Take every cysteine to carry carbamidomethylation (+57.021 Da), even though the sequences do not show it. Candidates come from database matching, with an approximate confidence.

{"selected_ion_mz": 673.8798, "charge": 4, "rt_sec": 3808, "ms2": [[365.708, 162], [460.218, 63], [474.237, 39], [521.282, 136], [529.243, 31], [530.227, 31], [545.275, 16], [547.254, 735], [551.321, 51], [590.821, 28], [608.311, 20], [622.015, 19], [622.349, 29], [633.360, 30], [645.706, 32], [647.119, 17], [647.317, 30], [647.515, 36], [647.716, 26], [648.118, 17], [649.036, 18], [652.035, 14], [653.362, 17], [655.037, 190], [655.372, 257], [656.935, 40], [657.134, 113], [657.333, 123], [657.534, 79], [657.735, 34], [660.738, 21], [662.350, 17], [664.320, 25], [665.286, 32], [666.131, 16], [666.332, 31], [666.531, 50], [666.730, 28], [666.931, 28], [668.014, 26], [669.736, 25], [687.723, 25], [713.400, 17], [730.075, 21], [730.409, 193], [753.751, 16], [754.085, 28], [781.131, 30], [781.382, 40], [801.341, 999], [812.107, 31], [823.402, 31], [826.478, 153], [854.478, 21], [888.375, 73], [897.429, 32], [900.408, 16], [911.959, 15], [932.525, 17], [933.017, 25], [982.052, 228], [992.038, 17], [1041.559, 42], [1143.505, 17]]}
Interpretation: LIDIRAIREKEASGVPDVPGAASSKL
Conf.: 90%
Elemental formula: C117H202N34O38 | Calculated mass: 2691.4919 Da | Error: -0.7 ppm | Share of listed intensity explained: 33% | Cleavages seen: 7 of 25 | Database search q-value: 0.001 | Observed mass: 2691.490 Da
Peak annotations: [(365.708, "y8²⁺"), (521.282, "y11²⁺"), (551.321, "b15³⁺"), (622.015, "b17³⁺"), (622.349, "b17³⁺ M+1"), (633.360, "y7"), (655.037, "b18³⁺"), (655.372, "b18³⁺ M+1"), (730.075, "b21³⁺"), (730.409, "y8"), (753.751, "b22³⁺"), (754.085, "b22³⁺ M+1"), (826.478, "b15²⁺"), (854.478, "b25³⁺"), (932.525, "b17²⁺"), (982.052, "b18²⁺"), (1041.559, "y11")]

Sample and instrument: The specimen is from Chlamydomonas reinhardtii. Conditions of this sample: run type: fraction series; strain: UTEX 90; material: whole-cell native extract; treatment: DSSO crosslinking (0.5 mM, 1 hour); extract: size exclusion chromatography fraction of native extract; fraction: SEC fraction 19. The proteins underwent chymotrypsin digestion. Fragmentation by CID; spectra measured on Orbitrap Fusion Lumos.